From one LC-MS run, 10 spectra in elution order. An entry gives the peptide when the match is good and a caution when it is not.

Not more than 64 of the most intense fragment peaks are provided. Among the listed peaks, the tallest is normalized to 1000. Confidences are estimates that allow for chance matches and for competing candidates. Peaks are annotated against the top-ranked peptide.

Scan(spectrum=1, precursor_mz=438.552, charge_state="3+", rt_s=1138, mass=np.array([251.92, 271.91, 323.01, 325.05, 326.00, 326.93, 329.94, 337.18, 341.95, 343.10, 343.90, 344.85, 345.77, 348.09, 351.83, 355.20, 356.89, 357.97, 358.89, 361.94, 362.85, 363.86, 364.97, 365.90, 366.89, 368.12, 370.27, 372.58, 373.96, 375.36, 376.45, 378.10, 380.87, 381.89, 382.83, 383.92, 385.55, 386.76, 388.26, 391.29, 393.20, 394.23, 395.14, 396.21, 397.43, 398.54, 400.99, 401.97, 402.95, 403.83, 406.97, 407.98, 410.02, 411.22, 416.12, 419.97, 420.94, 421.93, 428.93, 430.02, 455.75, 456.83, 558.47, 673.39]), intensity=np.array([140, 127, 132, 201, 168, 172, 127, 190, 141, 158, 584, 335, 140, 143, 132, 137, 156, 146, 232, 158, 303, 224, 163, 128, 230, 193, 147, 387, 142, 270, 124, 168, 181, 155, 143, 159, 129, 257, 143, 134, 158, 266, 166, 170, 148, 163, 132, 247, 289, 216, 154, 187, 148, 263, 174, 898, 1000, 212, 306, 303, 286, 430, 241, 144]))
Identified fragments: nothing assigned
Possible sequences: unassigned

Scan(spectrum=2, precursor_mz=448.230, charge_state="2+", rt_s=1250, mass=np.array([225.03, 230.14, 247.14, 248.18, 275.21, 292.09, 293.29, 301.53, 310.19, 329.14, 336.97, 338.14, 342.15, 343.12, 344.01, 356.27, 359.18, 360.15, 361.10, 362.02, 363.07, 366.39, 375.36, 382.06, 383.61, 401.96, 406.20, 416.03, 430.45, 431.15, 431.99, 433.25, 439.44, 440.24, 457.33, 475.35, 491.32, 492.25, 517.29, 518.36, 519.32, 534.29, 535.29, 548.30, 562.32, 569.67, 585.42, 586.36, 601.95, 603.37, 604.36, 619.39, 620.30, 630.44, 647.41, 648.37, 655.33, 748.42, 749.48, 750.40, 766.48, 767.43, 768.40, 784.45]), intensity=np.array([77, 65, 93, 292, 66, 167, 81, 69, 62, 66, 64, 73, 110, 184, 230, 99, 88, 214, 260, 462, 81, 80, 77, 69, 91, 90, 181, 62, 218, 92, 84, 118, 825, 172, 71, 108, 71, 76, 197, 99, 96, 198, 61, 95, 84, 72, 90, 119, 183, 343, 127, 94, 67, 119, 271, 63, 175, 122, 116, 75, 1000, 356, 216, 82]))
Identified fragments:
275.21	y2+
310.19	y5++
362.02	y3+
363.07	y3+ 13C
439.44	parent-H2O++
491.32	y4+
517.29	b4-NH3+
534.29	b4+
535.29	b4+ 13C
603.37	b5-H2O+
604.36	b5-H2O+ 13C
619.39	y5+
748.42	y6+
Possible sequences: {"FEKESQK": "possible, 50%", "EFEQSKK": "possible, 40%", "YQLNETK": "unlikely, 5%"}

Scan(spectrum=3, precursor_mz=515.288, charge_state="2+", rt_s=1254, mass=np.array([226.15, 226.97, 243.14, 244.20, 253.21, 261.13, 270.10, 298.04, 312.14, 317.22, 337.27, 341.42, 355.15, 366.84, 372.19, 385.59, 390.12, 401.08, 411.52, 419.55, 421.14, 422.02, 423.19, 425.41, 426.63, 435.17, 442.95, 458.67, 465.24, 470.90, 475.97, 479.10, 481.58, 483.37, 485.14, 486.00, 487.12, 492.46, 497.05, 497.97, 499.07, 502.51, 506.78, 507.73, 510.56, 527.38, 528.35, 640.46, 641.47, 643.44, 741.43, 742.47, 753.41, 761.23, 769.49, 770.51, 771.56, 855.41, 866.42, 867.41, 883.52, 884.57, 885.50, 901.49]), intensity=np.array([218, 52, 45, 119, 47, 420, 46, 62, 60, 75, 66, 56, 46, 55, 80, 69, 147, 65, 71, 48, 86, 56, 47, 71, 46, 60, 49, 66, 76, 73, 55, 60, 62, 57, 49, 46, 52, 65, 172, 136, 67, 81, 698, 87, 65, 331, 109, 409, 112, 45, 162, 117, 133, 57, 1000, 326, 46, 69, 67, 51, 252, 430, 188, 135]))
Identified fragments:
244.20	y2-NH3+
253.21	b2-NH3+
261.13	y2+
390.12	y3+
527.38	b4+
528.35	b4+ 13C
640.46	b5+
641.47	b5+ 13C
741.43	a6+
769.49	b6+
770.51	b6+ 13C
866.42	b7-NH3+
883.52	b7+
Possible sequences: {"IRQEIENK": "probable, 90%"}

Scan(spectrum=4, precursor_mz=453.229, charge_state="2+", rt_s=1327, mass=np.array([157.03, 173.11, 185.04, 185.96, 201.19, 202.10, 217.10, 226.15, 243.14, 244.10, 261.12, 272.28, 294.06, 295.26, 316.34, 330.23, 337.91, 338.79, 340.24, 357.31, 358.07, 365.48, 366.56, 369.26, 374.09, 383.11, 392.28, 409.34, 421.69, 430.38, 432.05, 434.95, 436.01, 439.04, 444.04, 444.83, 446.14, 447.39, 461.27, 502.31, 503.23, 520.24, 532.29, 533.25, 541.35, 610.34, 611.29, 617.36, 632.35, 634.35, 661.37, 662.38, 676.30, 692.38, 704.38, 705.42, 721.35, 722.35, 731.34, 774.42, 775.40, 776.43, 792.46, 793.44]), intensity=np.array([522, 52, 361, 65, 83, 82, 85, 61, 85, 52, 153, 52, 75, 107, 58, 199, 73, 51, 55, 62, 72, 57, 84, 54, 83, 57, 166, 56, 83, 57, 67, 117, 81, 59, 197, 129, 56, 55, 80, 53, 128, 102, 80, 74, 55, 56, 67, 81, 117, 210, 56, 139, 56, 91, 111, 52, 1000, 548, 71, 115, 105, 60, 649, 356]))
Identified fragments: nothing assigned
Possible sequences: unassigned

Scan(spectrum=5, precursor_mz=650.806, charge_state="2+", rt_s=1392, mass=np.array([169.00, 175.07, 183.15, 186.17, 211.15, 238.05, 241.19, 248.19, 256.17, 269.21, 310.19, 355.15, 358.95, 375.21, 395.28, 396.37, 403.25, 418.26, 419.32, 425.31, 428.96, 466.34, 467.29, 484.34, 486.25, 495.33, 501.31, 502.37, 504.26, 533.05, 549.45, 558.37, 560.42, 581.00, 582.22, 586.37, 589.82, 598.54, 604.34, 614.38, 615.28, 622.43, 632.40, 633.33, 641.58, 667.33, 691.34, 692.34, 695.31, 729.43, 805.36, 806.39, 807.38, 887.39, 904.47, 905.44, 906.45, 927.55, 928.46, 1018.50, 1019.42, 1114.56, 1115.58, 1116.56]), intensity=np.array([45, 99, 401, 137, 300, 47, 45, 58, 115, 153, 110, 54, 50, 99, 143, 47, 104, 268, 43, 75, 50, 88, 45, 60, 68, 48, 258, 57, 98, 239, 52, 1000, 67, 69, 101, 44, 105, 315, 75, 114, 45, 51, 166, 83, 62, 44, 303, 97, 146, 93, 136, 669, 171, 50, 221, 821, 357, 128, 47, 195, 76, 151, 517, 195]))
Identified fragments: nothing assigned
Possible sequences: no reliable match

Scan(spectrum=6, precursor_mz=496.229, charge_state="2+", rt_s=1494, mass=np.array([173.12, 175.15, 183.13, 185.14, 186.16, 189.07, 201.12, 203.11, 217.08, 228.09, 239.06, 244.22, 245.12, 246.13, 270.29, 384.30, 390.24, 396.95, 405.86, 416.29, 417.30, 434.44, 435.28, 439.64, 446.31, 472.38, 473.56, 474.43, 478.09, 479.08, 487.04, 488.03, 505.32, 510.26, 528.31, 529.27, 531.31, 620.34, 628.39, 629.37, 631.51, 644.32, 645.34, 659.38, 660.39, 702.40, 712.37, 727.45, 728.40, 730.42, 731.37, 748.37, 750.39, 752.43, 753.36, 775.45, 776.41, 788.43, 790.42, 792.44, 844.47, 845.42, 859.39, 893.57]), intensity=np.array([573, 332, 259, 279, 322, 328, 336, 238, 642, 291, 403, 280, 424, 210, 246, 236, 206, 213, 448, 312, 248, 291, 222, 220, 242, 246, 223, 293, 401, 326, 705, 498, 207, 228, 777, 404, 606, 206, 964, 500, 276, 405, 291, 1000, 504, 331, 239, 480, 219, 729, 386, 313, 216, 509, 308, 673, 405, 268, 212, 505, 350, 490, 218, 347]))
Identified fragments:
175.15	y1+
189.07	a2+
217.08	b2+
416.29	y4+
487.04	parent-H2O++
531.31	y5+
644.32	y6+
775.45	y7+
776.41	y7+ 13C
Possible sequences: {"SEMIDSGPR": "probable, 85%", "anything else": "unlikely, 15%"}

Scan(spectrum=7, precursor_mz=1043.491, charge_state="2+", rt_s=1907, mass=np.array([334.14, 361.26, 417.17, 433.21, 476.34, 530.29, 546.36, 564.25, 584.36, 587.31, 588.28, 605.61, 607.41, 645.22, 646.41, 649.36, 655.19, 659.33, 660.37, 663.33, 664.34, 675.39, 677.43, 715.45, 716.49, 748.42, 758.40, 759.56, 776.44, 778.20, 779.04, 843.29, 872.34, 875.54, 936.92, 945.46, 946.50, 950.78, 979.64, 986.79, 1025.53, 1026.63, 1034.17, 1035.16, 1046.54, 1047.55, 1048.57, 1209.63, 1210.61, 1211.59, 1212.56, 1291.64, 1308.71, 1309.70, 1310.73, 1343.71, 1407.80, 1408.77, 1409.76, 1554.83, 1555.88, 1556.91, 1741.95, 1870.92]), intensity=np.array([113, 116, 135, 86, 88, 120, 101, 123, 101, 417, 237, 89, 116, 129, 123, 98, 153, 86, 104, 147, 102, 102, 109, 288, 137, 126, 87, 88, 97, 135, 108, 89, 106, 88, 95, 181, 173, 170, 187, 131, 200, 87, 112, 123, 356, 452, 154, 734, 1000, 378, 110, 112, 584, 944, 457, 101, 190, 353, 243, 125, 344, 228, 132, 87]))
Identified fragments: nothing assigned
Possible sequences: no reliable match

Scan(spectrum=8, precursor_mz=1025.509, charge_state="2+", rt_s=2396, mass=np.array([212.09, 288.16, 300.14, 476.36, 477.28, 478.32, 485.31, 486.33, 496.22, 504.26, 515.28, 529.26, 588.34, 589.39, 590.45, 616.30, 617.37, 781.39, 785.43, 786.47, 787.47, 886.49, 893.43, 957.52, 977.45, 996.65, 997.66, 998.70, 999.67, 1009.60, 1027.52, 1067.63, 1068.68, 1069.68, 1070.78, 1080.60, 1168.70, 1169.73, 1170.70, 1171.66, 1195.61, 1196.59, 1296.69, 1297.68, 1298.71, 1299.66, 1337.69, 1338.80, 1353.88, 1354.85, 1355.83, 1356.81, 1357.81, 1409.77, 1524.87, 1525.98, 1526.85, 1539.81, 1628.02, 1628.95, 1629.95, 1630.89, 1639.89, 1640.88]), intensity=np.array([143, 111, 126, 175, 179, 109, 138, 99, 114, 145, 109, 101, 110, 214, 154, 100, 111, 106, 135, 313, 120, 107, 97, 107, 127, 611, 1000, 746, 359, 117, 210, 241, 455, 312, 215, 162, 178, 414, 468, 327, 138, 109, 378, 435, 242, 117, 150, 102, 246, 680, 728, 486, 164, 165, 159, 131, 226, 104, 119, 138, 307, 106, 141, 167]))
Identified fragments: nothing assigned
Possible sequences: no reliable match

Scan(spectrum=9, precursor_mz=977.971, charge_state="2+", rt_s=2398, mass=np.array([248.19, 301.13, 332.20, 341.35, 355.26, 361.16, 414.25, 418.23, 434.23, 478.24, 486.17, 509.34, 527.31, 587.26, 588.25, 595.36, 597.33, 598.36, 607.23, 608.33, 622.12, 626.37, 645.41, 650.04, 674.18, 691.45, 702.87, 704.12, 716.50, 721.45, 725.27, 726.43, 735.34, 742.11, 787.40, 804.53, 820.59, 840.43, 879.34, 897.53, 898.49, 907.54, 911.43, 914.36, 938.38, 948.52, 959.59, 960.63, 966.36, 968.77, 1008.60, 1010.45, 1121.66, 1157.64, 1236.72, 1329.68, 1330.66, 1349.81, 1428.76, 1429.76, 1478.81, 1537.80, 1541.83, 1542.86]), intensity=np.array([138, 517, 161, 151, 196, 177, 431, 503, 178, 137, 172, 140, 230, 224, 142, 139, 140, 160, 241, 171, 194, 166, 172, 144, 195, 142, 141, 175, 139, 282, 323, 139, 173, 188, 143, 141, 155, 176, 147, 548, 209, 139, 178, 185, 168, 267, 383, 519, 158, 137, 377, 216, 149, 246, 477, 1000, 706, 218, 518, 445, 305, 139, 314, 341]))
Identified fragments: nothing assigned
Possible sequences: no reliable match

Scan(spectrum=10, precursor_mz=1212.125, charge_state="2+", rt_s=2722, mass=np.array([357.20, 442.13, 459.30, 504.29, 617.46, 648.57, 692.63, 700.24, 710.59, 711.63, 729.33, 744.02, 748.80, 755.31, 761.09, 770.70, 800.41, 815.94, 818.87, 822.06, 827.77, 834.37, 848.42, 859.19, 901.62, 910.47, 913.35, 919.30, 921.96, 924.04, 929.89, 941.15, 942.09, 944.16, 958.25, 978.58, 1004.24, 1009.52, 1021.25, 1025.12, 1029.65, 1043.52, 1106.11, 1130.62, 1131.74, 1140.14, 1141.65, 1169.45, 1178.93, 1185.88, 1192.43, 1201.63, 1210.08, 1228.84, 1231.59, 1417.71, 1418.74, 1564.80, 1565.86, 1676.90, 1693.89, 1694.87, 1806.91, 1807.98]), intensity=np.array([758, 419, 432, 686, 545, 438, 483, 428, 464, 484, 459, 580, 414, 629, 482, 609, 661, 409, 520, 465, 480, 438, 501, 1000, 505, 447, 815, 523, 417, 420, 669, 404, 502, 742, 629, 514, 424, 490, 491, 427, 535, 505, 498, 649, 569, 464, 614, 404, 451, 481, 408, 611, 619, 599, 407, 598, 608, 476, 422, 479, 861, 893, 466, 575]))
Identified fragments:
357.20	b4+
617.46	b6+
1029.65	y10+
1130.62	y11+
1131.74	y11+ 13C
1201.63	y12+
1417.71	y14+
1418.74	y14+ 13C
1564.80	y15+
1565.86	y15+ 13C
1693.89	y16+
1694.87	y16+ 13C
1806.91	y17+
1807.98	y17+ 13C
Possible sequences: {"IAGDIFIEFSEATGLDNAAEIVK": "probable, 90%"}

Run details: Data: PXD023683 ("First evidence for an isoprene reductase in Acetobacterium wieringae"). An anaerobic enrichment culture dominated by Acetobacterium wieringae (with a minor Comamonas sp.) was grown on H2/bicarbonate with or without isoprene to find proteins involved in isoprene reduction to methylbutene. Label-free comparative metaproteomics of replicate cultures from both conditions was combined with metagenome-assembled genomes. The protease here was trypsin. Instrument and fragmentation method: Orbitrap Fusion Lumos, HCD. Fragment m/z values are accurate only to about 0.5.